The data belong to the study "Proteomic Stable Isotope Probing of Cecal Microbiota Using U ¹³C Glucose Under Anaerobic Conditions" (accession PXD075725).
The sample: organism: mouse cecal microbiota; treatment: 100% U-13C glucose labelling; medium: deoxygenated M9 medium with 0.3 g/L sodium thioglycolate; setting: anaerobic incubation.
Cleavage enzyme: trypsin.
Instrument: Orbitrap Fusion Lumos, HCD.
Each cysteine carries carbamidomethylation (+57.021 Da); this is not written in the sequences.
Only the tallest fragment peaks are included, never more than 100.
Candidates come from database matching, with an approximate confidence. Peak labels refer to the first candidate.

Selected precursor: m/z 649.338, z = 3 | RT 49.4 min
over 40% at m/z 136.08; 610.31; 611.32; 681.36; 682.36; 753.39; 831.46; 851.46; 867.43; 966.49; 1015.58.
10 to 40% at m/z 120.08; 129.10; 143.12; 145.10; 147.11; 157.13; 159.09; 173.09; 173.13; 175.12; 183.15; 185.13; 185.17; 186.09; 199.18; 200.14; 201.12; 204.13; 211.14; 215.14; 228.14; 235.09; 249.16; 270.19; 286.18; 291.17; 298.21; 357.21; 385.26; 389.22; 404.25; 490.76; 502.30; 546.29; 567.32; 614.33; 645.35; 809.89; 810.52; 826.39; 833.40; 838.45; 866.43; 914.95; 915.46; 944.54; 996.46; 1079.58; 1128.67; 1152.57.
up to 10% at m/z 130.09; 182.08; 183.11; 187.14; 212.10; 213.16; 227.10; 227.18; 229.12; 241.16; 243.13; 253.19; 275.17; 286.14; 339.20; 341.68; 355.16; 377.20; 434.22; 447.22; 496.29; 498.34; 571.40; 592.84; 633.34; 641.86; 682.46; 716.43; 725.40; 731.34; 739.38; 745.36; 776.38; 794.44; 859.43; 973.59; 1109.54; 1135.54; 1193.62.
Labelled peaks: 147.11 -> y1 +K, 204.13 -> y2 +G, 291.17 -> y3 +S, 404.25 -> y4 +L, 567.32 -> y5 +Y, 681.36 -> y6 +N, 794.44 -> y7 +I, 851.46 -> y8 +G, 966.49 -> y9 +D, 1079.58 -> y10 +L, 1193.62 -> y11 +N, 270.19 -> b2 +RI, 496.29 -> b4 +PE, 611.32 -> b5 +D, 682.36 -> b6 +A, 341.68 -> b6²⁺, 753.39 -> b7 +A, 377.20 -> b7²⁺, 867.43 -> b8 +N, 434.22 -> b8²⁺, 490.76 -> b9²⁺ +L, 1152.57 -> b11 +DG, 129.10 -> y1-H2O, 130.09 -> y1-NH3, 389.22 -> y7-NH3²⁺, 175.12 -> b3-H2O²⁺, 1135.54 -> b11-NH3, 725.40 -> a7, 173.13 -> LS-CO internal, 183.11 -> LS-H2O internal, 183.15 -> IP-CO internal, 186.09 -> AN internal, 200.14 -> NL-CO internal, 201.12 -> LS internal, 211.14 -> IP internal, 227.10 -> PE internal, 228.14 -> NL internal, 229.12 -> LD internal, 286.14 -> LDG internal, 136.08 -> imm. Y
Best hit: RIPEDAANLDGINYLSGK, probability 0.99
Modifications: none; Calculated monoisotopic mass: 1944.9905 Da; Matched intensity: 50%; Cleavages seen: 15 of 17; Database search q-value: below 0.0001; Precursor neutral mass: 1944.992 Da